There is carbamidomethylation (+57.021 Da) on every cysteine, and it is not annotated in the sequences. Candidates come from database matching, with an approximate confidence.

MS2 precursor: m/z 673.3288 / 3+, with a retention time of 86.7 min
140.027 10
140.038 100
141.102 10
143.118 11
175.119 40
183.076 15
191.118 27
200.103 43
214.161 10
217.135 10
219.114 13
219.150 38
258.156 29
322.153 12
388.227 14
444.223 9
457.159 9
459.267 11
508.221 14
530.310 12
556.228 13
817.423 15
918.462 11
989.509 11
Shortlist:
* VFPDDEVVQATTDAAAAAAR (confidence 0.90)
Matched intensity: 36% | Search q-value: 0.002 | Observed mass: 2016.965 Da | Order not shown by the fragments: V1-Q9, T12-A14
Interpreted peaks:
140.027 10 unknown
140.038 100 unknown
141.102 10 unknown
143.118 11 unknown
175.119 40 y1
183.076 15 unknown
191.118 27 unknown
200.103 43 unknown
214.161 10 unknown
217.135 10 unknown
219.114 13 unknown
219.150 38 a2
258.156 29 unknown
322.153 12 unknown
388.227 14 y4
444.223 9 unknown
457.159 9 internal PDDE
459.267 11 y5
508.221 14 unknown
530.310 12 y6
556.228 13 internal PDDEV
817.423 15 y9
918.462 11 y10
989.509 11 y11

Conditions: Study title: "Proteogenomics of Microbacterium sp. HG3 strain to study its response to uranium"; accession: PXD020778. Source species: Microbacterium sp. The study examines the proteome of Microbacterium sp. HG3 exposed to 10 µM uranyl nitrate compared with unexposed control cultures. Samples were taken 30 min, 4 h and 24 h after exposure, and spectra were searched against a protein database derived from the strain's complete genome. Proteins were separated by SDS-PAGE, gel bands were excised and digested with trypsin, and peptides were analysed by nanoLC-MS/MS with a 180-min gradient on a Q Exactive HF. Experimental condition: strain: HG3. For digestion, trypsin was used. Instrument: Q Exactive HF.